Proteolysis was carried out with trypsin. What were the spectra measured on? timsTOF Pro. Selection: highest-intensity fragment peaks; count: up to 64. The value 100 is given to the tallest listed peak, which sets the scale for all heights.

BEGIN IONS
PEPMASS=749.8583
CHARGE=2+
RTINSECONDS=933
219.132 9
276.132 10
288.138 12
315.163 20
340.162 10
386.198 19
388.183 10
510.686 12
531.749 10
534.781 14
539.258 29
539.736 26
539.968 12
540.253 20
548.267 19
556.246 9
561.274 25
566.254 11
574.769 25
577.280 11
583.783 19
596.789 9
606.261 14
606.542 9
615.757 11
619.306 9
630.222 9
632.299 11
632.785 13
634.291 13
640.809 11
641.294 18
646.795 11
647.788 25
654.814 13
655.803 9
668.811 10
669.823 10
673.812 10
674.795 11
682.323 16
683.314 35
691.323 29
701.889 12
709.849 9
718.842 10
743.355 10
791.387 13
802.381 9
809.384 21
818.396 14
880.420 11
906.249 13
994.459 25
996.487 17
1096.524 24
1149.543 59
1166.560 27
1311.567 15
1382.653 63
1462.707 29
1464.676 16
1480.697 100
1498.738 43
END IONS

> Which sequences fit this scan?
AVHTGSQQANTANTV, probability 99%

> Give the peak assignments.
219.13 y2
315.16 y3-H2O
386.20 y4-H2O
388.18 int TANT
539.26 b11-H2O++
539.74 b11-NH3++
548.27 b11++
574.77 b12-H2O++
583.78 b12++
619.31 y6
632.30 b13-NH3++
640.81 b13++
655.80 y13-H2O++
682.32 b14-H2O++
691.32 b14++
791.39 b8-H2O
809.38 b8
818.40 y8
880.42 b9
994.46 b10
1149.54 b12-NH3
1166.56 b12
1311.57 y13-NH3

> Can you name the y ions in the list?
y2, y6 and y8.

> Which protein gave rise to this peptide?
TonB-dependent receptor (CCNA_03023, A0A0H3CAJ6), residues 641 to 655.